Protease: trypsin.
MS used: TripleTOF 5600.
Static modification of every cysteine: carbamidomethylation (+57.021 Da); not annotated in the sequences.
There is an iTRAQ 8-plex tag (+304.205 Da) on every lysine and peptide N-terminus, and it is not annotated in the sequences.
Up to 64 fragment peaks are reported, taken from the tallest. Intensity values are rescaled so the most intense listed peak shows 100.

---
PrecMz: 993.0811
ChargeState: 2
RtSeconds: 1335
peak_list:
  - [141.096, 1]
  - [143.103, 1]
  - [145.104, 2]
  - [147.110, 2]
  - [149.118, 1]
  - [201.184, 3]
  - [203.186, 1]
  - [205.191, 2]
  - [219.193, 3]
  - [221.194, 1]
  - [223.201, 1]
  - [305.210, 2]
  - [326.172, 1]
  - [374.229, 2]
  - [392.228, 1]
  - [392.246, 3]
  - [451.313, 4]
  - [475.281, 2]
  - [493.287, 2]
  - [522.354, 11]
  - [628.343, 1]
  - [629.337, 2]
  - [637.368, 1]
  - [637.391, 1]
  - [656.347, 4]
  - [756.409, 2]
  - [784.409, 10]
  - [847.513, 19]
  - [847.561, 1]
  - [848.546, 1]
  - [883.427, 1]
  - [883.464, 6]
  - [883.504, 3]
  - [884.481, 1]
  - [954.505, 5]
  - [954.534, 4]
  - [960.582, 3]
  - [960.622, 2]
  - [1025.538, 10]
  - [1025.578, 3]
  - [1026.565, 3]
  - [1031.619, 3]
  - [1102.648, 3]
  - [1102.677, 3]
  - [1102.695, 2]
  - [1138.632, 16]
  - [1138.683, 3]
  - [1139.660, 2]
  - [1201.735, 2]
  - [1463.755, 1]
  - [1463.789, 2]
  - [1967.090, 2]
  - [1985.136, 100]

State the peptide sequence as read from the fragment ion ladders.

The precursor's neutral mass is 1984.148 Da, given m/z 993.0811 and charge 2+.

The y series goes from the C-terminus, and its starting value is water plus a proton (19.018):
y1 451.313: +432.295 = K(+304.21)
y2 522.354: +71.041 = A
y3 637.391: +115.037 = D
y5 847.513: +210.122 = a gap consistent with L/I + P
y7 1031.619: +184.106 = a gap consistent with A + L/I
y9 1201.735: +170.116 = a gap consistent with A + V, or G + L/I
Interval from the last y ion to the full peptide (MH+): 783.42 = an unread stretch

b series, reading in from the N-terminus, initial value a proton (1.007):
b1 392.246: +391.239 = S with the terminal +304.21
b2 493.287: +101.041 = T
b3 656.347: +163.060 = Y
b4 784.409: +128.062 = Q
b5 883.464: +99.055 = V
b7 1025.538: +142.074 = tentatively A + A
b8 1138.632: +113.094 = L/I
b ion 1463.789: +325.157 = an unread stretch
Delta (MH+ - H2O - last b): 503.36 = a gap consistent with A + K(+304.21)

Across the two ladders, b 883.464 to the complement of y 1031.619: 71.08 = A
Across the two ladders, b 1025.538 to the complement of y 1031.619: 70.99 = A

The steps fix STYQVAAL{210.122}DAK, where a mass stands for residues that they leave open. L stands for leucine or isoleucine, which have the same mass.

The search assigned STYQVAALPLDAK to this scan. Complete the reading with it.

210.122 = PL (calculated 210.137)
The whole peptide comes to 1984.145 Da, against 1984.148 measured.

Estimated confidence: firm
Interpreted peaks:
  451.313 y1
  522.354 y2
  637.391 y3
  847.513 y5
  960.622 y6
  1031.619 y7
  1102.677 y8
  1201.735 y9
  392.246 b1
  493.287 b2
  656.347 b3
  784.409 b4
  883.464 b5
  954.534 b6
  1025.538 b7
  1138.632 b8
  1463.789 b11
  475.281 b2-18
  756.409 a4
  1985.136 precursor
  326.172 internal PLD
  305.210 cleaved tag